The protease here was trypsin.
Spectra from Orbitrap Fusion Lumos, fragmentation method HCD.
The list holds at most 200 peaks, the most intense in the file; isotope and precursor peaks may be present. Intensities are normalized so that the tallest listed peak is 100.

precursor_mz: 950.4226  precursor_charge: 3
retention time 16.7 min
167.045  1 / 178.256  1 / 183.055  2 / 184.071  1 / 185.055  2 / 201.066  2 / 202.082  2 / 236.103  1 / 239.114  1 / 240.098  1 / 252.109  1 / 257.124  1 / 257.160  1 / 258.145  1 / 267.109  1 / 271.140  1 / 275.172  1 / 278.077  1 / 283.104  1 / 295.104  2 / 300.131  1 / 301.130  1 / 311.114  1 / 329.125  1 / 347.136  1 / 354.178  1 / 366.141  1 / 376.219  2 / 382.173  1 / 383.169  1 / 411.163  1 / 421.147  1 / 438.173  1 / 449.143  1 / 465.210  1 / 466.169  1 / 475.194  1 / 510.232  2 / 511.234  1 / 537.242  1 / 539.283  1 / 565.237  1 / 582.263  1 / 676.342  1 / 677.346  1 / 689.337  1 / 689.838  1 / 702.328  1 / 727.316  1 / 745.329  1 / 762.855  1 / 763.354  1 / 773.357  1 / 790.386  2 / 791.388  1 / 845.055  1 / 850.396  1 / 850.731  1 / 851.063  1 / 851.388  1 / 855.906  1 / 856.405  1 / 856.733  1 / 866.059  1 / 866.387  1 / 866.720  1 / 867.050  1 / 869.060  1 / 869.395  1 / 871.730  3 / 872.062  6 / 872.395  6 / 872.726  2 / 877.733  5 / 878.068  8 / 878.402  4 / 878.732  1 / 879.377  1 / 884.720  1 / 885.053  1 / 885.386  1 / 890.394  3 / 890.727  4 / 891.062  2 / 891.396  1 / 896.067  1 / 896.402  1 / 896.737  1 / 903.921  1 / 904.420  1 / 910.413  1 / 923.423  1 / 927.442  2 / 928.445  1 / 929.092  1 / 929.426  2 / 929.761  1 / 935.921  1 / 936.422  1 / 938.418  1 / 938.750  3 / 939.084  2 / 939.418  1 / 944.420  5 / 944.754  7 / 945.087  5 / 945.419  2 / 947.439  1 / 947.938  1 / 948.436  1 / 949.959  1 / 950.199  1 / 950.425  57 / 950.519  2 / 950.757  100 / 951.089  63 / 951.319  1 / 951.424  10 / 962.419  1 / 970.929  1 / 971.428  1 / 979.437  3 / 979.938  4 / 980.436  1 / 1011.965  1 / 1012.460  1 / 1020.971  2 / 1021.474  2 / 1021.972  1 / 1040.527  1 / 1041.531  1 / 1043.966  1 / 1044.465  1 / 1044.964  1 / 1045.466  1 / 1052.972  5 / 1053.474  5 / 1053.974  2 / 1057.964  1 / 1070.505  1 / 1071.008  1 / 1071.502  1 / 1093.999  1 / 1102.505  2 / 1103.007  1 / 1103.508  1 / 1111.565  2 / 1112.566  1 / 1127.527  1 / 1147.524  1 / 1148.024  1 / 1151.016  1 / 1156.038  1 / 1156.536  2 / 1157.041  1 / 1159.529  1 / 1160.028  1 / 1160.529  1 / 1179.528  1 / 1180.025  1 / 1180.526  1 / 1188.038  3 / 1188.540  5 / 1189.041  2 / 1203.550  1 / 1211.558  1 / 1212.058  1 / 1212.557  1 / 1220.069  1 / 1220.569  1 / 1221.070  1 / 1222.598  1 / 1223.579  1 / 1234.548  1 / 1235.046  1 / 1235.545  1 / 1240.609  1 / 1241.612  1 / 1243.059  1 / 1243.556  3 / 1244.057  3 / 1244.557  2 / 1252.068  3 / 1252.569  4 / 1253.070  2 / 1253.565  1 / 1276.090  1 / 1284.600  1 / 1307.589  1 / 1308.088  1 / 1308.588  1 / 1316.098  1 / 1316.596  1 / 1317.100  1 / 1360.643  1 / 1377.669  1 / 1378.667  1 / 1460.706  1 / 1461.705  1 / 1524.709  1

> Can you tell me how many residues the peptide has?
The peptide is 23 residues long.

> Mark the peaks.
275.17,y2 +QK
376.22,y3 +T
539.28,y4 +Y
676.34,y5 +H
790.39,y6 +N
927.44,y7 +H
1040.53,y8 +L
1111.57,y9 +A
1240.61,y10 +E
1377.67,y11 +H
689.34,y11++
1524.71,y12 +M[+15.9949]
762.86,y12++
855.91,y14++ +SV
935.92,y15++ +C[+57.0215]
1052.97,y17++ +FS
1102.51,y18++ +V
1159.53,y19++ +N
1188.04,y20++ +G
1252.07,y21++ +Q
1316.10,y22++ +Q
877.73,y22+++
347.14,b2 +W[+31.9898]Q
475.19,b3 +Q
745.33,b6 +GNV
979.44,b8 +FS
257.16,y2-H2O
258.15,y2-NH3
773.36,y6-NH3
910.41,y7-NH3
1222.60,y10-H2O
1223.58,y10-NH3
1360.64,y11-NH3
1460.71,y12-CH4SO
903.92,y15-CH4SO++
970.93,y16-NH3++
1020.97,y17-CH4SO++
1043.97,y17-H2O++
1044.47,y17-NH3++
1070.51,y18-CH4SO++
1094.00,y18-NH3++
1127.53,y19-CH4SO++
1151.02,y19-NH3++
1156.04,y20-CH4SO++
1179.53,y20-NH3++
1220.07,y21-CH4SO++
1243.06,y21-H2O++
1243.56,y21-NH3++
1307.59,y22-NH3++
329.13,b2-H2O
727.32,b6-H2O
929.09,precursor-CH4SO+++
944.42,precursor-H2O+++
950.43,precursor+++
239.11,int(HE-CO)
252.11,int(HN)
257.12,int(QQ)
267.11,int(HE)
271.14,int(GNV)
300.13,int(QGN)
301.13,int(HY)
677.35,y5 iso1
689.84,y11++ iso1
763.35,y12++ iso1
791.39,y6 iso1
856.41,y14++ iso1
878.07,y22+++ iso1
878.40,y22+++ iso2
878.73,y22+++ iso3
904.42,y15-CH4SO++ iso1
928.45,y7 iso1
929.43,precursor-CH4SO+++ iso1
929.76,precursor-CH4SO+++ iso2
936.42,y15++ iso1
944.75,precursor-H2O+++ iso1
945.09,precursor-H2O+++ iso2
945.42,precursor-H2O+++ iso3
950.76,precursor+++ iso1
951.09,precursor+++ iso2
951.42,precursor+++ iso3
971.43,y16-NH3++ iso1
980.44,b8 iso1
1021.47,y17-CH4SO++ iso1
1021.97,y17-CH4SO++ iso2
1041.53,y8 iso1
1044.96,y17-NH3++ iso1
1045.47,y17-NH3++ iso2
1053.47,y17++ iso1
1053.97,y17++ iso2
1071.01,y18-CH4SO++ iso1
1071.50,y18-CH4SO++ iso2
1103.01,y18++ iso1
1103.51,y18++ iso2
1112.57,y9 iso1
1156.54,y20-CH4SO++ iso1
1157.04,y20-CH4SO++ iso2
1160.03,y19++ iso1
1160.53,y19++ iso2
1180.03,y20-NH3++ iso1
1180.53,y20-NH3++ iso2
1188.54,y20++ iso1
1189.04,y20++ iso2
1220.57,y21-CH4SO++ iso1
1221.07,y21-CH4SO++ iso2
1241.61,y10 iso1
1244.06,y21-NH3++ iso1
1244.56,y21-NH3++ iso2
1252.57,y21++ iso1
1253.07,y21++ iso2
1253.57,y21++ iso3
1308.09,y22-NH3++ iso1
1308.59,y22-NH3++ iso2
1316.60,y22++ iso1
1317.10,y22++ iso2
1378.67,y11 iso1
1461.71,y12-CH4SO iso1

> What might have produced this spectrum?
W[+31.9898]QQGNVFSC[+57.0215]SVM[+15.9949]HEALHNHYTQK - 90%